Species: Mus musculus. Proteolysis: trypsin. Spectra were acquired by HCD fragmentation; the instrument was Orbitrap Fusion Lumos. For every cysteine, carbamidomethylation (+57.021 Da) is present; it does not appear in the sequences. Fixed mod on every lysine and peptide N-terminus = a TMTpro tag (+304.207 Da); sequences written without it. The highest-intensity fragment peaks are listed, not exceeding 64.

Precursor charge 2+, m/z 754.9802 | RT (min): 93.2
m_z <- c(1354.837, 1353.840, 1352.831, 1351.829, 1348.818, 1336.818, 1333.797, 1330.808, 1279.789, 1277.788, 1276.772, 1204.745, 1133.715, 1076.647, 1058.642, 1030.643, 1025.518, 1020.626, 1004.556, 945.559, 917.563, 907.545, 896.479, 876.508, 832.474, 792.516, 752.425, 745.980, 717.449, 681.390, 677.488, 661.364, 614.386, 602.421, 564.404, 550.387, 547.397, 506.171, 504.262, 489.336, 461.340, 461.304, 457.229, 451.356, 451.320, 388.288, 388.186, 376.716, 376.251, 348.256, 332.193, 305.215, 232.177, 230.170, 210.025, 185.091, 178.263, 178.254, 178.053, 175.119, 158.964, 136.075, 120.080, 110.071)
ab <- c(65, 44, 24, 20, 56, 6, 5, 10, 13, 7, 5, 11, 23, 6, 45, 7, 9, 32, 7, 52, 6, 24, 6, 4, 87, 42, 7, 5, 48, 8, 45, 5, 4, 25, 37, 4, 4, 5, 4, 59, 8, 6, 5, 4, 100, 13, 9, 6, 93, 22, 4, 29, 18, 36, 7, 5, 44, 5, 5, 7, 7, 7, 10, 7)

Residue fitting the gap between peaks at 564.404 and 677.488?
The peaks are 113.084 apart, matching leucine or isoleucine (L/I) with residue mass 113.084.

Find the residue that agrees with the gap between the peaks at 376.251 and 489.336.
Gap 113.085: leucine or isoleucine (L/I), residue mass 113.084.

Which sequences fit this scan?
AILDDLLK, very high, 99%

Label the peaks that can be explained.
y1+ = 451.320, b1+ = 376.251, b5+ = 832.474, b2+ = 489.336, b6+ = 945.559, b4+ = 717.449, y3+ = 677.488, b7+ = 1058.642, y4+ = 792.516, y2+ = 564.404, y6+ = 1020.626, intact tag = 305.215, b3+ = 602.421, y5+ = 907.545, y7+ = 1133.715, a1+ = 348.256, a2+ = 461.340, a7+ = 1030.643, a6+ = 917.563, internal ILDD = 457.229, prec-H2O++ = 745.980

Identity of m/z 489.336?
m/z 489.336 = b2+; the first 2 residues (AI), charge 1+.

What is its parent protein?
Long-chain-fatty-acid--CoA ligase 1 (Acsl1, P41216), residues 634 to 641.

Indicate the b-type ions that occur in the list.
b1, b2, b3, b4, b5, b6 and b7.